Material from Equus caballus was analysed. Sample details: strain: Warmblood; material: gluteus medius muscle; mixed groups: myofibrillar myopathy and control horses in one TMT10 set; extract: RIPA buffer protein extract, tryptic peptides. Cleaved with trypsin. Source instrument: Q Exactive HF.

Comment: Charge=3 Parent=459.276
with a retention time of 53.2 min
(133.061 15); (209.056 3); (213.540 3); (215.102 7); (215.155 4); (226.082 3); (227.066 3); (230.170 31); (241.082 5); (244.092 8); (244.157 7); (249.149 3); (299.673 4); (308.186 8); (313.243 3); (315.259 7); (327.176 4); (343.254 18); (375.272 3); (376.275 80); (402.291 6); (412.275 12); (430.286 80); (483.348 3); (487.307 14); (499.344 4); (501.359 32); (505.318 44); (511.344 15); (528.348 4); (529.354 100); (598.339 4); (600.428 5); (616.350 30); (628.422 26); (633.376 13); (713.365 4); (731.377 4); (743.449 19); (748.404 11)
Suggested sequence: [TMT6plex]-LSVVDQEK[TMT6plex]
Reliability: 99%
Theoretical neutral mass: 1374.8124 Da
Bonds covered: 7 of 7
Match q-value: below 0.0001
Taxon: Equus caballus
Observed mass: 1374.806 Da
Order taken from the database: none
Ion assignments: {"y1": 376.275, "y2": 505.318, "y3": 633.376, "y4": 748.404, "b1": 343.254, "b2": 430.286, "b3": 529.354, "b4": 628.422, "b5": 743.449, "y2-H2O": 487.307, "y2-H2O(2+)": 244.157, "y3-NH3": 616.350, "y3-H2O(2+)": 308.186, "y4-NH3": 731.377, "b2-H2O": 412.275, "b3-H2O": 511.344, "a1": 315.259, "a2": 402.291, "a3": 501.359, "a4": 600.428, "internal VD": 215.102, "internal DQ": 244.092, "intact tag": 230.170}